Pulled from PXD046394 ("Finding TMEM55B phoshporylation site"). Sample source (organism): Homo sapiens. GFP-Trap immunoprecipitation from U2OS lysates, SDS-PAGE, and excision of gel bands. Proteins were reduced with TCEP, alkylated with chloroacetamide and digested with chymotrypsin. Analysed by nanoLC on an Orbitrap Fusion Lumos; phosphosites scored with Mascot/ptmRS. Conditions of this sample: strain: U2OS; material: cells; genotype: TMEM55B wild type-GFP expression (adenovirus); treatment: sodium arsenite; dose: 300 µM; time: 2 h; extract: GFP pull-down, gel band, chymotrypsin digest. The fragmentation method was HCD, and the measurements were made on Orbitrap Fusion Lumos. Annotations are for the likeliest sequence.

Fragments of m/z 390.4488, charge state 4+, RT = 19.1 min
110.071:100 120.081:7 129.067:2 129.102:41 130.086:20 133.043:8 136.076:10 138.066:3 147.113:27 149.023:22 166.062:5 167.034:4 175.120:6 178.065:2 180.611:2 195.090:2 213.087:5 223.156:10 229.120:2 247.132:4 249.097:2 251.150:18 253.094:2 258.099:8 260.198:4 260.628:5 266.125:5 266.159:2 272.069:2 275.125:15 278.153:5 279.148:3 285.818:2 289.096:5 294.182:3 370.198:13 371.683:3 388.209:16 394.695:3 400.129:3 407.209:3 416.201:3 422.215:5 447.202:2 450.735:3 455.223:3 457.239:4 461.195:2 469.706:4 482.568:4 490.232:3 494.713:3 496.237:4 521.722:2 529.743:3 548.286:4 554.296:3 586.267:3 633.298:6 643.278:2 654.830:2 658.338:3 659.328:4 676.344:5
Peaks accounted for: 110.071 [imm(H)] | 129.102 [y1-H2O] | 130.086 [y1-NH3] | 133.043 [imm(C(cam))] | 147.113 [y1] | 223.156 [a2] | 247.132 [internal-HH-CO] | 251.150 [b2] | 260.198 [y2] | 266.125 [internal-HQ] | 275.125 [internal-HH] | 289.096 [internal-QC[Carbamidomethyl]] | 370.198 [b3-H2O] | 388.209 [b3] | 407.209 [y6²⁺] | 482.568 [y11³⁺] | 496.237 [internal-HIMN] | 529.743 [y8²⁺] | 548.286 [y4] | 586.267 [b9²⁺] | 676.344 [y5]
Suggested sequence: LHHIMNHQC[Carbamidomethyl]QLK (confident, 99%)
Modified residues: carbamidomethylation on C9
Theoretical neutral mass: 1557.7657 Da
Explained intensity: 64%
Backbone bonds with an ion: 10 of 11
Source protein: E3 ubiquitin-protein ligase SMURF1 (SMURF1, Q9HCE7)
Residues: 339-350
Order taken from the database: M5-N6